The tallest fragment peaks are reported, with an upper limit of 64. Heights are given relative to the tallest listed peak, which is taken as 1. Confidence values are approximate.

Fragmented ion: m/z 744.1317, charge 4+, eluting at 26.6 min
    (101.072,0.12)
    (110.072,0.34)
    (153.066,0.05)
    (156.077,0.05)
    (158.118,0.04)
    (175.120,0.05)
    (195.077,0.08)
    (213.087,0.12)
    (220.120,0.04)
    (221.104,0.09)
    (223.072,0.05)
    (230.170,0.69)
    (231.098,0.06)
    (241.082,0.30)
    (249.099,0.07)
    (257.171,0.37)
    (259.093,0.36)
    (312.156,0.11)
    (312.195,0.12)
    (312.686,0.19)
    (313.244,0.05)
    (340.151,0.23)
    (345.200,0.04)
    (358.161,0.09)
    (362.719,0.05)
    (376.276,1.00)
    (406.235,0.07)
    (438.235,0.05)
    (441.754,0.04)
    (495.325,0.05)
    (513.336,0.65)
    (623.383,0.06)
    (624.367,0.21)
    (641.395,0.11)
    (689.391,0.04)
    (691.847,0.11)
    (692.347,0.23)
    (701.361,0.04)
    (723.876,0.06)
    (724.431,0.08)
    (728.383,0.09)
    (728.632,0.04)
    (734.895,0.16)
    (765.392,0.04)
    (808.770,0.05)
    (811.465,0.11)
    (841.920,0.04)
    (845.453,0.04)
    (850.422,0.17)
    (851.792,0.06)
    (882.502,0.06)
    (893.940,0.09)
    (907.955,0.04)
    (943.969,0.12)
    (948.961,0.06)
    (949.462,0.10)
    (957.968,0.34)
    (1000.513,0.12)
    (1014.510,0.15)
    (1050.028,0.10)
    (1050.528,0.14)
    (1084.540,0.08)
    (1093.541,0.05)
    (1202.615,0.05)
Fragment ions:
376.276 → y_1
513.336 → y_2
257.171 → y_2++
641.395 → y_3
438.235 → y_5++
1000.513 → y_14++
845.453 → b_6
1202.615 → b_8
728.383 → b_10++
850.422 → b_12++
893.940 → b_13++
957.968 → b_14++
1014.510 → b_15++
1050.028 → b_16++
1093.541 → b_17++
495.325 → y_2-H2O
623.383 → y_3-H2O
624.367 → y_3-NH3
312.686 → y_3-NH3++
724.431 → y_4-CH4SO
811.465 → y_5-CH4SO
406.235 → y_5-CH4SO++
882.502 → y_6-CH4SO
948.961 → b_14-H2O++
949.462 → b_14-NH3++
1084.540 → b_17-H2O++
213.087 → int TE-H2O
231.098 → int TE
241.082 → int EE-H2O
259.093 → int EE
340.151 → int EK(+100.02)-H2O
358.161 → int EK(+100.02)
101.072 → Q immonium
110.072 → H immonium
230.170 → intact tag
1050.528 → b_16++ iso1
Plausible peptides:
1. (+229.16)-GTVQTEEK(+100.02)PREDSQLASM(+15.99)QHK(+229.16) [fairly high, 85%]
2. something unlisted [very low, 15%]
Error: +2.1 ppm
Explained intensity: 78%
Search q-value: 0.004
Protein: Microtubule-associated protein 4 (Map4, P27546)
Organism: Mus musculus
Order not shown by the fragments: G1-E6, P9-R10, E11-D12

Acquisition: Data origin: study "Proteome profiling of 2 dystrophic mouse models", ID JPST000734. Sampled organism(s): Mus musculus. Experimental condition: strain: C57BL/6 background; material: tibialis anterior muscle; health: mixed: healthy and Duchenne muscular dystrophy models; time: 16 weeks of age; multiplexed genotypes: wild type, mdx, mdx52 (3 mice each); fraction: IEF fraction 49. Proteolysis: trypsin. MS instrument: Q Exactive | fragmentation: HCD.